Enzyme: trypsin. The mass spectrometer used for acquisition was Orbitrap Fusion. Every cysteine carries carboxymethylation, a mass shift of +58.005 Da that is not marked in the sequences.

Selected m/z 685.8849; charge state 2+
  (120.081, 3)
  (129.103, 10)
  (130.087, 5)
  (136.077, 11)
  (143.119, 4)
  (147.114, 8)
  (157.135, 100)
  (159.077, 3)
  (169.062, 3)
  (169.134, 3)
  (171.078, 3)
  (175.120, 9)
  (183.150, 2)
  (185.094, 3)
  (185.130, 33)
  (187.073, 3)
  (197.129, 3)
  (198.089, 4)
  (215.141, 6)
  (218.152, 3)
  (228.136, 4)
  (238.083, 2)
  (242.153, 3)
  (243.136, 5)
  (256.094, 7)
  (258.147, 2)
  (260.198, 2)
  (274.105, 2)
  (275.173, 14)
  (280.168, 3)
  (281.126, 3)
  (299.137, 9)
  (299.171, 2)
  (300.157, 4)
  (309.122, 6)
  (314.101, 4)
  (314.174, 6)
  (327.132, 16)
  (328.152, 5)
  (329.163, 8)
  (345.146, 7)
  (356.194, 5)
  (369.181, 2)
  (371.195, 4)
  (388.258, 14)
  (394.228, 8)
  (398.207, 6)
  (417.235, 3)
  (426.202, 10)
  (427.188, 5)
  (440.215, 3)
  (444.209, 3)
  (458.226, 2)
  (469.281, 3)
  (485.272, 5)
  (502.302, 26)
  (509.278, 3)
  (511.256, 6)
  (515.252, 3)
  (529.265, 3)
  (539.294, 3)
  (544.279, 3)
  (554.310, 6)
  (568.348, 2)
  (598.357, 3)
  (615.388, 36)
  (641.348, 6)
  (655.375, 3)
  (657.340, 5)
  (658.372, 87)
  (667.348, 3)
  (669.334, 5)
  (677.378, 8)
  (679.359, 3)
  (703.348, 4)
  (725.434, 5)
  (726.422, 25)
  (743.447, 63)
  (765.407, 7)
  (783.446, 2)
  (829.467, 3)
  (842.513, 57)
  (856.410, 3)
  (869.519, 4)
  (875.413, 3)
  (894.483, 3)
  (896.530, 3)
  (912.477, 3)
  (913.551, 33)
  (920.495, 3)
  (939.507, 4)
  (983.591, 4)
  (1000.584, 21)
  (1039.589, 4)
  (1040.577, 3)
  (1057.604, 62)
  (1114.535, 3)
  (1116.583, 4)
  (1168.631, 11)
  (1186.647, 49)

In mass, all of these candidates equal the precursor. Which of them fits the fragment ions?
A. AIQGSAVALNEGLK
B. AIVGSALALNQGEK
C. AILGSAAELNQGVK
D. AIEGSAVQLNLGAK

Option D. Matched b and y fragment ions: 4 for A, 3 for B, 3 for C and 17 for D.

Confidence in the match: 99%
Peak labels:
147.114	y1
218.152	y2
275.173	y3
388.258	y4
502.302	y5
615.388	y6
743.447	y7
842.513	y8
913.551	y9
1000.584	y10
1057.604	y11
1186.647	y12
185.130	b2
314.174	b3
371.195	b4
458.226	b5
529.265	b6
129.103	y1-H2O
130.087	y1-NH3
258.147	y3-NH3
485.272	y5-NH3
598.357	y6-NH3
726.422	y7-NH3
896.530	y9-NH3
1039.589	y11-H2O
1040.577	y11-NH3
1168.631	y12-H2O
440.215	b5-H2O
511.256	b6-H2O
157.135	a2
677.378	prec-NH3²⁺
159.077	SA internal
169.062	EG-H2O internal
187.073	EG internal
215.141	IE-CO internal
228.136	VQ internal
242.153	QL internal
243.136	IE internal
256.094	EGS-H2O internal
274.105	EGS internal
299.171	AVQ internal
300.157	IEG internal
345.146	EGSA internal
356.194	QLN internal
469.281	QLNL internal